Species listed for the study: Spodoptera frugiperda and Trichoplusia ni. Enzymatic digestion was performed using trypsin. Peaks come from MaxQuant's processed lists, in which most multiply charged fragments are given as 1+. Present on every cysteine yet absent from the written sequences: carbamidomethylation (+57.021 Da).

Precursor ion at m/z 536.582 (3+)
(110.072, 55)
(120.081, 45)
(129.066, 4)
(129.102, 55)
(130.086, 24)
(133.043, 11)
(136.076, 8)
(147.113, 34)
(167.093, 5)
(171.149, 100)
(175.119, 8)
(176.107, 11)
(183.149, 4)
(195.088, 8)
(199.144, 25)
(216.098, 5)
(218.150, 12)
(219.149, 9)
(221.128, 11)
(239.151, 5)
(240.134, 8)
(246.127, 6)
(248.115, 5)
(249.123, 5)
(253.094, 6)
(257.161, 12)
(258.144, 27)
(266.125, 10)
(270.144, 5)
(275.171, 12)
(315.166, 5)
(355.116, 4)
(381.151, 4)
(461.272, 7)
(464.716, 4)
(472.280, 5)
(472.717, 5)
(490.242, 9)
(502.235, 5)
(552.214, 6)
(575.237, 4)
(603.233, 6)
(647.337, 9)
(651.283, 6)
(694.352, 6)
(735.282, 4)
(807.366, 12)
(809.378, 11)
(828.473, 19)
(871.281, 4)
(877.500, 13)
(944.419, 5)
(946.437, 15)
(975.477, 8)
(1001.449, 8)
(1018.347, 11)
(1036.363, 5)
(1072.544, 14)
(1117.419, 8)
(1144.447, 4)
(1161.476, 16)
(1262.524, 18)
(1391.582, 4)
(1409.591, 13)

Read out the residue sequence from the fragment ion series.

The neutral mass calculated from the precursor m/z 536.582 and charge 3+ is 1606.724 Da.

y series from the C-terminal end, starting value H2O + H+ (19.018):
y1 147.113: +128.095 = K
y2 275.171: +128.058 = Q
y4 461.272: +186.101 = a gap, perhaps S + V
y 647.337: +186.065 = a gap, perhaps W, or A + D, or E + G
y 807.366: +160.029 = C(+57.02)
y 944.419: +137.053 = H
y 1001.449: +57.030 = G
y 1161.476: +160.027 = C(+57.02)
y 1262.524: +101.048 = T
y 1409.591: +147.067 = F
End of the y ladder to MH+: 198.14 = tentatively V + V

That gives <198.14>FTCGHC<186.065><186.101>QK; these steps do not settle the rest.

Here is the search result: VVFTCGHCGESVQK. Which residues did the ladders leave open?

198.14 = VV (calculated 198.137)
186.065 = GE (calculated 186.064)
186.101 = SV (calculated 186.100)
Whole peptide: calculated 1606.723 Da, measured 1606.724.

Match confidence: 0.99
Assigned peaks: 147.113 -> y1, 275.171 -> y2, 461.272 -> y4, 647.337 -> y6, 807.366 -> y7, 944.419 -> y8, 472.717 -> y8(2+), 1001.449 -> y9, 1161.476 -> y10, 1262.524 -> y11, 1409.591 -> y12, 199.144 -> b2, 129.102 -> y1-H2O, 130.086 -> y1-NH3, 257.161 -> y2-H2O, 258.144 -> y2-NH3, 315.166 -> y6-H2O(2+), 1144.447 -> y10-NH3, 1391.582 -> y12-H2O, 171.149 -> a2, 167.093 -> int. GH-CO, 195.088 -> int. GH, 221.128 -> int. FT-CO, 249.123 -> int. FT, 355.116 -> int. CGH, 110.072 -> immonium H, 120.081 -> immonium F, 133.043 -> immonium C(cam)